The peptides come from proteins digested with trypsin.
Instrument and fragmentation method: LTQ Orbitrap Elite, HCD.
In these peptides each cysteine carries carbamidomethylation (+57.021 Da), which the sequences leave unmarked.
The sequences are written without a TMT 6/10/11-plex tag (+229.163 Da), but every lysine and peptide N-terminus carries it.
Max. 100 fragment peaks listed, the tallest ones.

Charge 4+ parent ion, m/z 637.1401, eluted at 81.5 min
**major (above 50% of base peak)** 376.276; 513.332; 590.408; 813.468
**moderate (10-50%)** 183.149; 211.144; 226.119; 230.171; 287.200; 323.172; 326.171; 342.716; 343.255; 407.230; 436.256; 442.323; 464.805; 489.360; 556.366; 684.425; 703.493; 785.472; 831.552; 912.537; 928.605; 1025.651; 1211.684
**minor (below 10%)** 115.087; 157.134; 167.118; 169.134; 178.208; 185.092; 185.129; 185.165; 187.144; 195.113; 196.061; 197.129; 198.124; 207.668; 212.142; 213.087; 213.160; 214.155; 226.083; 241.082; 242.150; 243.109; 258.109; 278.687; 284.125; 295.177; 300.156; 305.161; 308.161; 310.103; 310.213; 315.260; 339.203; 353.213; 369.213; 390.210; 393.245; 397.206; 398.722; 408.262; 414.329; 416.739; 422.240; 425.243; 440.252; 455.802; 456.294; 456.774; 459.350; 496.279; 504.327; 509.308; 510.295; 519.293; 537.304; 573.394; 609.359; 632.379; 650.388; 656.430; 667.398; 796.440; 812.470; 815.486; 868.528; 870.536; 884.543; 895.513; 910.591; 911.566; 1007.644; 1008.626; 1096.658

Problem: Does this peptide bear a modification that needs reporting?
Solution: No, none to report.

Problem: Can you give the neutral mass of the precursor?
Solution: Mass (neutral) 2544.531 Da, computed as (m/z − 1.00728) × 4.

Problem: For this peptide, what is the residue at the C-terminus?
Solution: Lysine, written K.

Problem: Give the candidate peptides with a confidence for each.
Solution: LVNQEVLADPLVPPQLTIK [confident, 99%]

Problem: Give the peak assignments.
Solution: 157.13: internal LA-CO | 167.12: internal PP-CO | 169.13: internal VP-CO | 183.15: internal PL-CO | 185.09: internal DP-CO | 185.13: internal LA | 185.17: internal VL-CO | 195.11: internal PP | 197.13: internal VP | 198.12: internal PQ-CO | 211.14: internal PL | 213.09: internal DP | 213.16: internal VL | 214.16: internal QL-CO | 226.12: internal PQ | 230.17: tag ion | 242.15: internal QL | 243.11: internal NQ | 258.11: internal QE | 284.13: internal ADP | 300.16: internal LAD | 310.21: internal PLV | 315.26: a1 | 323.17: internal PPQ | 326.17: internal DPL | 339.20: internal PQL | 343.26: b1 | 376.28: y1 | 397.21: internal LADP | 414.33: a2 | 422.24: internal VPPQ | 425.24: internal DPLV | 436.26: internal PPQL | 440.25: internal PQLT | 442.32: b2 | 455.80: y6-H2O++ | 456.29: y6-NH3++ | 464.81: y6++ | 489.36: y2 | 504.33: y7-H2O++ | 513.33: y7++ | 537.30: internal PPQLT | 556.37: b3 | 590.41: y3 | 632.38: internal PLVPPQ | 650.39: internal PPQLTI | 656.43: a4 | 667.40: b4-NH3 | 684.43: b4 | 703.49: y4 | 785.47: a5 | 796.44: b5-NH3 | 813.47: b5 | 831.55: y5 | 884.54: a6 | 895.51: b6-NH3 | 910.59: y6-H2O | 912.54: b6 | 928.61: y6 | 1007.64: y7-H2O | 1008.63: y7-NH3 | 1025.65: y7 | 1096.66: b8 | 1211.68: b9

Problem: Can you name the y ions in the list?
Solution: y1, y2, y3, y4, y5, y6 and y7.

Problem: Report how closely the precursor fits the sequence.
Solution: The mass error is +0.6 ppm, as the calculated m/z is 637.1397.